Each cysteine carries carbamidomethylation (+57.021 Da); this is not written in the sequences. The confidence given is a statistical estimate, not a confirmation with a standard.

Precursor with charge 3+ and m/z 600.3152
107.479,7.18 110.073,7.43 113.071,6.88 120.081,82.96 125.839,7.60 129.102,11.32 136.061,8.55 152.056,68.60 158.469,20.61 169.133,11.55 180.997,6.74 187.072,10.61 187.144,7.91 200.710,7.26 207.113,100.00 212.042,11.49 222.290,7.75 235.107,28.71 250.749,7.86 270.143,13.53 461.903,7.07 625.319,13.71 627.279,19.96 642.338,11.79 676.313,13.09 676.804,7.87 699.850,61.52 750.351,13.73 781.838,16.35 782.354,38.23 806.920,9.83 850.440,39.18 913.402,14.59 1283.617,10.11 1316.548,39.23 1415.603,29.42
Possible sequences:
1. VSTLDLENLPRNDQGK, 90%
Mods: none
Cleavages seen: 4 of 15
Protein match: Asparagine--tRNA ligase (asnS, P58694)
Protein positions: 179-194
Order taken from the database: T3-L4, L6-K16
Peak labels:
mz,ion
699.85,y12 2+
850.44,y15 2+
270.14,b3-H2O
642.34,y11 2+
129.10,y1-H2O
806.92,y14 2+

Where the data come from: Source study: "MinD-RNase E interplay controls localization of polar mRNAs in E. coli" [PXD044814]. The sample is from Escherichia coli. Experimental condition: strain: chi1488 (minicell-producing); material: minicells (cell poles); extract: anti-GFP pull-down of MS2-GFP-bound RNA, on-bead tryptic digest. Protease used: trypsin. Measurements were performed with Q Exactive Plus as the instrument. Charge deconvolution was applied to those fragments whose charge was readable.